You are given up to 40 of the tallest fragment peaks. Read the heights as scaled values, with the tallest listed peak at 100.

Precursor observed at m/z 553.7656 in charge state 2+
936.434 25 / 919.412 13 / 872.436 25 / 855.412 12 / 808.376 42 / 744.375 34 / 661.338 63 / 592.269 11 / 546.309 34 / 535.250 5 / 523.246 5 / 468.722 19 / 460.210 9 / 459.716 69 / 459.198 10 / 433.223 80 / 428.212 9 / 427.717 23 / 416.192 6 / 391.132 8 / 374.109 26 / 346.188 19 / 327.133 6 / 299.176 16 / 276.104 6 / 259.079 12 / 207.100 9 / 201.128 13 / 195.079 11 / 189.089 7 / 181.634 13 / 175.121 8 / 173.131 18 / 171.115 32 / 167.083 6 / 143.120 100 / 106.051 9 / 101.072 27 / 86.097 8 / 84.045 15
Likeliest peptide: AVQM[Oxidation]DISGNR
Chance of being right: 0.99
Elemental formula: C43H75N15O17S
Cleavages seen: 7 of 9
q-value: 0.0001
Protein: Small ribosomal subunit protein eS7y (RPS7B, Q9M885)
Species: Arabidopsis thaliana
Observed mass: 1105.517 Da
Specificity: one end was not made by the enzyme
Matched peaks: 84.05 imm Q-NH3, 86.10 imm L/I, 101.07 imm Q, 143.12 a2, 171.12 b2, 173.13 internal IS-CO, 175.12 y1, 201.13 internal IS, 276.10 internal QM[Oxidation], 299.18 b3, 346.19 y3, 391.13 internal QM[Oxidation]D, 416.19 y4-NH3, 433.22 y4, 459.72 y8-H2O++, 460.21 y8-NH3++, 468.72 y8++, 546.31 y5, 661.34 y6, 744.38 y7-CH4SO, 808.38 y7, 872.44 y8-CH4SO, 919.41 y8-NH3, 936.43 y8

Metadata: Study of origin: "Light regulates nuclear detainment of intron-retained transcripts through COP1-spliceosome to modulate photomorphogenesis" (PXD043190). The specimen is from Arabidopsis thaliana. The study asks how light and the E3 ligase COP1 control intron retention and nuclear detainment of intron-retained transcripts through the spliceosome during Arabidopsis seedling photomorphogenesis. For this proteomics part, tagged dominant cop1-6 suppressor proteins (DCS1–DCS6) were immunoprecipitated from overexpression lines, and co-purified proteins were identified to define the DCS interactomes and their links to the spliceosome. Conditions of this sample: genotype: DCS1 overexpression (YFP tag); treatment: immunoprecipitation bait DCS1 (YFP tag). Digest: trypsin. Instrument: Orbitrap Fusion, HCD.